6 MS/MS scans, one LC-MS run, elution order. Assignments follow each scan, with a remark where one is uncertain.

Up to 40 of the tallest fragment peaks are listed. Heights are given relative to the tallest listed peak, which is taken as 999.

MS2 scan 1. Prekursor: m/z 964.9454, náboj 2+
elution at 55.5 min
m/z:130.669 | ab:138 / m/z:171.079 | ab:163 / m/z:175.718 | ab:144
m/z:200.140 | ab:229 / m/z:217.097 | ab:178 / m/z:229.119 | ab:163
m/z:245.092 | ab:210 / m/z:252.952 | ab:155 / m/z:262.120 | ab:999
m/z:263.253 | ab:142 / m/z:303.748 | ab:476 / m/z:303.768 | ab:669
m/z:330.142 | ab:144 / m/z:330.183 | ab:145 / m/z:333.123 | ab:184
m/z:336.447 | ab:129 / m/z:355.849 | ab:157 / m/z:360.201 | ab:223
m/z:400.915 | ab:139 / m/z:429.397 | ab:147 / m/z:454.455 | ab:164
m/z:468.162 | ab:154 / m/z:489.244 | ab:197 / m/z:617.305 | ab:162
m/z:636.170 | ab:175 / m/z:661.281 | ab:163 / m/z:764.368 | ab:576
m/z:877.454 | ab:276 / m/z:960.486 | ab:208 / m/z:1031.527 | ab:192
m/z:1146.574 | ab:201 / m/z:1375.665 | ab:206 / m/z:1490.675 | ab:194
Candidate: FNLDTENAM[Oxidation]IFQENAR
Confidence: 0.90
Fragment annotation:
m/z:130.669 | ab:138 | label:? / m/z:171.079 | ab:163 | label:? / m/z:175.718 | ab:144 | label:?
m/z:200.140 | ab:229 | label:? / m/z:217.097 | ab:178 | label:? / m/z:229.119 | ab:163 | label:?
m/z:245.092 | ab:210 | label:b2-NH3 / m/z:252.952 | ab:155 | label:? / m/z:262.120 | ab:999 | label:b2
m/z:263.253 | ab:142 | label:? / m/z:303.748 | ab:476 | label:? / m/z:303.768 | ab:669 | label:?
m/z:330.142 | ab:144 | label:? / m/z:330.183 | ab:145 | label:? / m/z:333.123 | ab:184 | label:int. NAM[Oxidation]
m/z:336.447 | ab:129 | label:? / m/z:355.849 | ab:157 | label:? / m/z:360.201 | ab:223 | label:y3
m/z:400.915 | ab:139 | label:? / m/z:429.397 | ab:147 | label:? / m/z:454.455 | ab:164 | label:?
m/z:468.162 | ab:154 | label:? / m/z:489.244 | ab:197 | label:y4 / m/z:617.305 | ab:162 | label:y5
m/z:636.170 | ab:175 | label:? / m/z:661.281 | ab:163 | label:? / m/z:764.368 | ab:576 | label:y6
m/z:877.454 | ab:276 | label:y7 / m/z:960.486 | ab:208 | label:? / m/z:1031.527 | ab:192 | label:y9-CH4SO
m/z:1146.574 | ab:201 | label:? / m/z:1375.665 | ab:206 | label:y12-CH4SO / m/z:1490.675 | ab:194 | label:?

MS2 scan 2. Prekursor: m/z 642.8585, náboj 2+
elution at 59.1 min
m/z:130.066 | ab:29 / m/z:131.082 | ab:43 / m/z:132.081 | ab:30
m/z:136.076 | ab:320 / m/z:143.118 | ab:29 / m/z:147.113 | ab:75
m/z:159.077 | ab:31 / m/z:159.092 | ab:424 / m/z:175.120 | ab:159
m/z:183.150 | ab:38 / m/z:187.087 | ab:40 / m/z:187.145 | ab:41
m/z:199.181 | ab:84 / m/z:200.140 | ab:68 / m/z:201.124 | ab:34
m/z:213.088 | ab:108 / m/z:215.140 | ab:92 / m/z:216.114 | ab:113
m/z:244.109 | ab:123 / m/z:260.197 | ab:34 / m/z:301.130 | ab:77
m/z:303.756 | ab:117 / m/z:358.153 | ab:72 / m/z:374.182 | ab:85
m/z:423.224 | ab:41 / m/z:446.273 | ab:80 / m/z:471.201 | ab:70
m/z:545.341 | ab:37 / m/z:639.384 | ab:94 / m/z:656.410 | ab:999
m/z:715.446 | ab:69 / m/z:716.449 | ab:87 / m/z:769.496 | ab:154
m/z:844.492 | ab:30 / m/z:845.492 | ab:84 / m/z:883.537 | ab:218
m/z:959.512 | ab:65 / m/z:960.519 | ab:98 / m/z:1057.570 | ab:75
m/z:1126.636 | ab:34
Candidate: SAGWNIPIGTLR
Confidence: 0.99
Fragment annotation:
m/z:130.066 | ab:29 | label:? / m/z:131.082 | ab:43 | label:a2 / m/z:132.081 | ab:30 | label:?
m/z:136.076 | ab:320 | label:? / m/z:143.118 | ab:29 | label:? / m/z:147.113 | ab:75 | label:?
m/z:159.077 | ab:31 | label:b2 / m/z:159.092 | ab:424 | label:imm W / m/z:175.120 | ab:159 | label:y1
m/z:183.150 | ab:38 | label:? / m/z:187.087 | ab:40 | label:? / m/z:187.145 | ab:41 | label:int. TL-CO
m/z:199.181 | ab:84 | label:? / m/z:200.140 | ab:68 | label:? / m/z:201.124 | ab:34 | label:?
m/z:213.088 | ab:108 | label:? / m/z:215.140 | ab:92 | label:int. TL / m/z:216.114 | ab:113 | label:int. GW-CO
m/z:244.109 | ab:123 | label:int. GW / m/z:260.197 | ab:34 | label:? / m/z:301.130 | ab:77 | label:int. WN
m/z:303.756 | ab:117 | label:? / m/z:358.153 | ab:72 | label:int. GWN / m/z:374.182 | ab:85 | label:?
m/z:423.224 | ab:41 | label:? / m/z:446.273 | ab:80 | label:y4 / m/z:471.201 | ab:70 | label:?
m/z:545.341 | ab:37 | label:? / m/z:639.384 | ab:94 | label:y6-NH3 / m/z:656.410 | ab:999 | label:y6
m/z:715.446 | ab:69 | label:? / m/z:716.449 | ab:87 | label:? / m/z:769.496 | ab:154 | label:y7
m/z:844.492 | ab:30 | label:? / m/z:845.492 | ab:84 | label:? / m/z:883.537 | ab:218 | label:y8
m/z:959.512 | ab:65 | label:? / m/z:960.519 | ab:98 | label:? / m/z:1057.570 | ab:75 | label:?
m/z:1126.636 | ab:34 | label:y10

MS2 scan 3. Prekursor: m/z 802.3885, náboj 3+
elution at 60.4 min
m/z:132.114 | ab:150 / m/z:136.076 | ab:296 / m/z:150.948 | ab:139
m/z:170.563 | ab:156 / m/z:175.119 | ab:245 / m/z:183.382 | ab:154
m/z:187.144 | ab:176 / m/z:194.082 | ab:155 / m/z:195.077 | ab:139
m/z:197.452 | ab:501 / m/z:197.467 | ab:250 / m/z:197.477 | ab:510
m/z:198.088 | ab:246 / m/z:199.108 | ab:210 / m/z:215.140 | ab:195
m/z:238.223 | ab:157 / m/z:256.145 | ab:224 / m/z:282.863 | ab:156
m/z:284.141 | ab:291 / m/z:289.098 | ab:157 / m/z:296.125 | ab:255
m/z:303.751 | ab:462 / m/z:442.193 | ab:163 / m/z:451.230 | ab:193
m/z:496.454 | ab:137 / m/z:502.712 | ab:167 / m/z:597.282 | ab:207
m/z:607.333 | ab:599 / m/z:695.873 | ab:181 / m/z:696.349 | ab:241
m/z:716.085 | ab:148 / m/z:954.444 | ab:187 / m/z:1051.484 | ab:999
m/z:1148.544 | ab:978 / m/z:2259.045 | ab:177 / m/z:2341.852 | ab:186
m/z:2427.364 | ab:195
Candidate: VAPWIM[Oxidation]TPNTQPPEEVYVC[Carbamidomethyl]R selected as M+2
Confidence: 0.35
Competing matches: VAPWIM[Oxidation]TPN[Deamidated]TQPPEEVYVC[Carbamidomethyl]R selected as M+1, probability 0.20; VAP[Oxidation]WIMTPNTQPPEEVYVC[Carbamidomethyl]R selected as M+2, probability 0.15; VAPWIMTP[Oxidation]NTQPPEEVYVC[Carbamidomethyl]R selected as M+2, probability 0.15
Fragment annotation, assuming the first:
m/z:132.114 | ab:150 | label:? / m/z:136.076 | ab:296 | label:imm Y / m/z:150.948 | ab:139 | label:?
m/z:170.563 | ab:156 | label:? / m/z:175.119 | ab:245 | label:y1 / m/z:183.382 | ab:154 | label:?
m/z:187.144 | ab:176 | label:? / m/z:194.082 | ab:155 | label:? / m/z:195.077 | ab:139 | label:?
m/z:197.452 | ab:501 | label:? / m/z:197.467 | ab:250 | label:? / m/z:197.477 | ab:510 | label:?
m/z:198.088 | ab:246 | label:? / m/z:199.108 | ab:210 | label:? / m/z:215.140 | ab:195 | label:?
m/z:238.223 | ab:157 | label:? / m/z:256.145 | ab:224 | label:? / m/z:282.863 | ab:156 | label:?
m/z:284.141 | ab:291 | label:? / m/z:289.098 | ab:157 | label:? / m/z:296.125 | ab:255 | label:?
m/z:303.751 | ab:462 | label:? / m/z:442.193 | ab:163 | label:? / m/z:451.230 | ab:193 | label:?
m/z:496.454 | ab:137 | label:? / m/z:502.712 | ab:167 | label:? / m/z:597.282 | ab:207 | label:y4
m/z:607.333 | ab:599 | label:? / m/z:695.873 | ab:181 | label:? / m/z:696.349 | ab:241 | label:y5
m/z:716.085 | ab:148 | label:? / m/z:954.444 | ab:187 | label:y7 / m/z:1051.484 | ab:999 | label:y8
m/z:1148.544 | ab:978 | label:y9 / m/z:2259.045 | ab:177 | label:? / m/z:2341.852 | ab:186 | label:?
m/z:2427.364 | ab:195 | label:?

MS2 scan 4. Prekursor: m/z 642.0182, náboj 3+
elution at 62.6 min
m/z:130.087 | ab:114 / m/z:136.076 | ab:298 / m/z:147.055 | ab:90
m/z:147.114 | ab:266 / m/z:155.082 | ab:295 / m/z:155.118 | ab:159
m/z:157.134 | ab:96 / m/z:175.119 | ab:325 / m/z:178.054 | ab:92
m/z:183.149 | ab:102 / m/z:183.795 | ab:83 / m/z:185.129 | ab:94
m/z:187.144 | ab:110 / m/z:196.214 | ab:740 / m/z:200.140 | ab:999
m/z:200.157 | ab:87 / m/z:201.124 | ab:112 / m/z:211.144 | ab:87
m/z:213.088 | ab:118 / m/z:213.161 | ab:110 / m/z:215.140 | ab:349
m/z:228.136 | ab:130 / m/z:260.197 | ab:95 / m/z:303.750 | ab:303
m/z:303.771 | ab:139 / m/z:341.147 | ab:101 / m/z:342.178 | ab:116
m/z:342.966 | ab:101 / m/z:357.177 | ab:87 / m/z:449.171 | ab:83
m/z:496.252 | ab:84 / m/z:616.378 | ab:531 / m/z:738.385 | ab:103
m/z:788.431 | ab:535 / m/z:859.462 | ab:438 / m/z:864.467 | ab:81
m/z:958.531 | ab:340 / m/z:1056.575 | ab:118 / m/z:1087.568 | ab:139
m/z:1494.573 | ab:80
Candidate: NLPGINNLEVAGDVQLTR selected as M+1
Confidence: 0.90
Fragment annotation:
m/z:130.087 | ab:114 | label:? / m/z:136.076 | ab:298 | label:? / m/z:147.055 | ab:90 | label:?
m/z:147.114 | ab:266 | label:? / m/z:155.082 | ab:295 | label:int. PG / m/z:155.118 | ab:159 | label:?
m/z:157.134 | ab:96 | label:? / m/z:175.119 | ab:325 | label:y1 / m/z:178.054 | ab:92 | label:?
m/z:183.149 | ab:102 | label:int. LP-CO / m/z:183.795 | ab:83 | label:? / m/z:185.129 | ab:94 | label:?
m/z:187.144 | ab:110 | label:int. LT-CO / m/z:196.214 | ab:740 | label:? / m/z:200.140 | ab:999 | label:a2
m/z:200.157 | ab:87 | label:? / m/z:201.124 | ab:112 | label:? / m/z:211.144 | ab:87 | label:int. LP
m/z:213.088 | ab:118 | label:? / m/z:213.161 | ab:110 | label:? / m/z:215.140 | ab:349 | label:int. LT
m/z:228.136 | ab:130 | label:b2 / m/z:260.197 | ab:95 | label:? / m/z:303.750 | ab:303 | label:?
m/z:303.771 | ab:139 | label:? / m/z:341.147 | ab:101 | label:? / m/z:342.178 | ab:116 | label:int. INN
m/z:342.966 | ab:101 | label:? / m/z:357.177 | ab:87 | label:int. NLE / m/z:449.171 | ab:83 | label:?
m/z:496.252 | ab:84 | label:int. PGINN / m/z:616.378 | ab:531 | label:y5 / m/z:738.385 | ab:103 | label:?
m/z:788.431 | ab:535 | label:y7 / m/z:859.462 | ab:438 | label:y8 / m/z:864.467 | ab:81 | label:?
m/z:958.531 | ab:340 | label:y9 / m/z:1056.575 | ab:118 | label:? / m/z:1087.568 | ab:139 | label:y10
m/z:1494.573 | ab:80 | label:?

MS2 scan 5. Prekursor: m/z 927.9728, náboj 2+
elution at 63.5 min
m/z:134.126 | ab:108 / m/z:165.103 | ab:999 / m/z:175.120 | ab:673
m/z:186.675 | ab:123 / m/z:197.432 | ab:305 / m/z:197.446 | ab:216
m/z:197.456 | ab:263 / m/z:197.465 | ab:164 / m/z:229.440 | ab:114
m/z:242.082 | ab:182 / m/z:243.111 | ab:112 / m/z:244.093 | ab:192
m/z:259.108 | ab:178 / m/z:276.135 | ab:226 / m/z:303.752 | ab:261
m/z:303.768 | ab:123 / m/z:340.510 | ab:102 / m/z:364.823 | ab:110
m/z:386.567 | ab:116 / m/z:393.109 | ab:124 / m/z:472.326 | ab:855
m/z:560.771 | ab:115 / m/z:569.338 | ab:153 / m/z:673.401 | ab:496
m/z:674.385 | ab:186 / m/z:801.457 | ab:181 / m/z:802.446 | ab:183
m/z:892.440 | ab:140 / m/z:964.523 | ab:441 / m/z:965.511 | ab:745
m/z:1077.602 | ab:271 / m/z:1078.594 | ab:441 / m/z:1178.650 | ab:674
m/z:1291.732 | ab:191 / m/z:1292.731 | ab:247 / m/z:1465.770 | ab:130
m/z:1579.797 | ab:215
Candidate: FQDGDLTLYQSN[Deamidated]AILR
Confidence: 0.55
Competing matches: FQDGDLTLYQSNAILR selected as M+1, probability 0.25; FQDGDLTLYQ[Deamidated]SNAILR, probability 0.05
Fragment annotation, assuming the first:
m/z:134.126 | ab:108 | label:? / m/z:165.103 | ab:999 | label:? / m/z:175.120 | ab:673 | label:y1
m/z:186.675 | ab:123 | label:? / m/z:197.432 | ab:305 | label:? / m/z:197.446 | ab:216 | label:?
m/z:197.456 | ab:263 | label:? / m/z:197.465 | ab:164 | label:? / m/z:229.440 | ab:114 | label:?
m/z:242.082 | ab:182 | label:? / m/z:243.111 | ab:112 | label:? / m/z:244.093 | ab:192 | label:?
m/z:259.108 | ab:178 | label:b2-NH3 / m/z:276.135 | ab:226 | label:b2 / m/z:303.752 | ab:261 | label:?
m/z:303.768 | ab:123 | label:? / m/z:340.510 | ab:102 | label:? / m/z:364.823 | ab:110 | label:?
m/z:386.567 | ab:116 | label:? / m/z:393.109 | ab:124 | label:? / m/z:472.326 | ab:855 | label:y4
m/z:560.771 | ab:115 | label:? / m/z:569.338 | ab:153 | label:? / m/z:673.401 | ab:496 | label:?
m/z:674.385 | ab:186 | label:y6 / m/z:801.457 | ab:181 | label:? / m/z:802.446 | ab:183 | label:y7
m/z:892.440 | ab:140 | label:? / m/z:964.523 | ab:441 | label:? / m/z:965.511 | ab:745 | label:y8
m/z:1077.602 | ab:271 | label:? / m/z:1078.594 | ab:441 | label:y9 / m/z:1178.650 | ab:674 | label:?
m/z:1291.732 | ab:191 | label:? / m/z:1292.731 | ab:247 | label:y11 / m/z:1465.770 | ab:130 | label:?
m/z:1579.797 | ab:215 | label:y14

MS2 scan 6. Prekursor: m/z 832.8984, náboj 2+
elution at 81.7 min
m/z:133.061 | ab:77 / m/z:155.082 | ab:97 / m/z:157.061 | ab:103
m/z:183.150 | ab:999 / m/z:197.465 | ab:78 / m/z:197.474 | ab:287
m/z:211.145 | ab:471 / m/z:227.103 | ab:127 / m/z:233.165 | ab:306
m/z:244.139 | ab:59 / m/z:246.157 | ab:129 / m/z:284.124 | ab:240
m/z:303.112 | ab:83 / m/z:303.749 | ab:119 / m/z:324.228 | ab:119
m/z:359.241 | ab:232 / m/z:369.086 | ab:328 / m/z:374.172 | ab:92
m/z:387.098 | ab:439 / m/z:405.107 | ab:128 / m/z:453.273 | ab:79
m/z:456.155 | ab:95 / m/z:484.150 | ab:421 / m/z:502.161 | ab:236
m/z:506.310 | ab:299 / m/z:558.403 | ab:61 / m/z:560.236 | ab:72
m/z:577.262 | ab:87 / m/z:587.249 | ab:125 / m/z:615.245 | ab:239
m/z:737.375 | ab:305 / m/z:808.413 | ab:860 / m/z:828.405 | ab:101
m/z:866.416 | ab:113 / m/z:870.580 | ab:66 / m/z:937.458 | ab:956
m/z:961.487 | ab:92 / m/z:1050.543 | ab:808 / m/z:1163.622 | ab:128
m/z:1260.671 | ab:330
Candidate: C[Pyro-carbamidomethyl]SSSPLLEAC[Carbamidomethyl]AFLRA
Confidence: 0.70
Fragment annotation:
m/z:133.061 | ab:77 | label:? / m/z:155.082 | ab:97 | label:? / m/z:157.061 | ab:103 | label:?
m/z:183.150 | ab:999 | label:int. PL-CO / m/z:197.465 | ab:78 | label:? / m/z:197.474 | ab:287 | label:?
m/z:211.145 | ab:471 | label:int. PL / m/z:227.103 | ab:127 | label:? / m/z:233.165 | ab:306 | label:?
m/z:244.139 | ab:59 | label:? / m/z:246.157 | ab:129 | label:y2 / m/z:284.124 | ab:240 | label:?
m/z:303.112 | ab:83 | label:int. AC[Carbamidomethyl]A / m/z:303.749 | ab:119 | label:? / m/z:324.228 | ab:119 | label:int. PLL
m/z:359.241 | ab:232 | label:y3 / m/z:369.086 | ab:328 | label:? / m/z:374.172 | ab:92 | label:?
m/z:387.098 | ab:439 | label:b4-H2O / m/z:405.107 | ab:128 | label:b4 / m/z:453.273 | ab:79 | label:int. PLLE
m/z:456.155 | ab:95 | label:? / m/z:484.150 | ab:421 | label:b5-H2O / m/z:502.161 | ab:236 | label:b5
m/z:506.310 | ab:299 | label:y4 / m/z:558.403 | ab:61 | label:? / m/z:560.236 | ab:72 | label:?
m/z:577.262 | ab:87 | label:? / m/z:587.249 | ab:125 | label:a6 / m/z:615.245 | ab:239 | label:b6
m/z:737.375 | ab:305 | label:y6 / m/z:808.413 | ab:860 | label:y7 / m/z:828.405 | ab:101 | label:?
m/z:866.416 | ab:113 | label:? / m/z:870.580 | ab:66 | label:? / m/z:937.458 | ab:956 | label:y8
m/z:961.487 | ab:92 | label:? / m/z:1050.543 | ab:808 | label:y9 / m/z:1163.622 | ab:128 | label:y10
m/z:1260.671 | ab:330 | label:y11

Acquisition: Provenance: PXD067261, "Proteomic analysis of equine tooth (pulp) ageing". The sample was taken from Equus caballus. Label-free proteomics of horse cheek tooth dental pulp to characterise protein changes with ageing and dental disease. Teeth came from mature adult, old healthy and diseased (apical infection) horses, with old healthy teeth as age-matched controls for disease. Sample conditions: material: dental pulp of cheek tooth; extract: guanidine hydrochloride extract. The protease used was trypsin. The mass spectrometer was Q Exactive HF.